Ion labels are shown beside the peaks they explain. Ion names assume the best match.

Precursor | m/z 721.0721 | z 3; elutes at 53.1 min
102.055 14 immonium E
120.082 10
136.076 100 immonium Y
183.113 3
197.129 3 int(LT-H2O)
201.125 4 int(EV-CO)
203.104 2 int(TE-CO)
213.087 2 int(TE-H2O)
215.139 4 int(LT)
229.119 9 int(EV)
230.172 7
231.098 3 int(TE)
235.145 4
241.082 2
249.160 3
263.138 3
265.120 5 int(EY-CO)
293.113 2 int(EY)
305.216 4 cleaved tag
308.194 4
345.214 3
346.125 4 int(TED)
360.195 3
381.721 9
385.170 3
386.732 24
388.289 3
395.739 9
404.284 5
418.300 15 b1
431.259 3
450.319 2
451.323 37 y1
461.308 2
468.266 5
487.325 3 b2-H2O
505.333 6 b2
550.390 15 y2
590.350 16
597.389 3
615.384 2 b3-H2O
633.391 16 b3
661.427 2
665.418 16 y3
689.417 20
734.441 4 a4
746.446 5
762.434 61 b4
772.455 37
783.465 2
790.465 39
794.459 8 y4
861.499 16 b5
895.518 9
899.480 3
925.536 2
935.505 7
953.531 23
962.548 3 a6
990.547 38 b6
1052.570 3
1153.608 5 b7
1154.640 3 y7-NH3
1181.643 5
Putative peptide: (+304.21)-LSQEVEYLTEDVK(+304.21) - 99%
Molecular formula: C84[13C]14H159N17[15N]4O32
Bonds covered: 11 of 12
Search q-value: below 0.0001
Protein match: Nucleoprotein TPR (Tpr, F6ZDS4)
Observed mass: 2160.194 Da

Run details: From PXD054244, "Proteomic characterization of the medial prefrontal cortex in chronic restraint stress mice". Source organism: Mus musculus. Sample conditions: material: medial prefrontal cortex. Digestion was done with trypsin. The mass spectrometer used for acquisition was Orbitrap Fusion Lumos.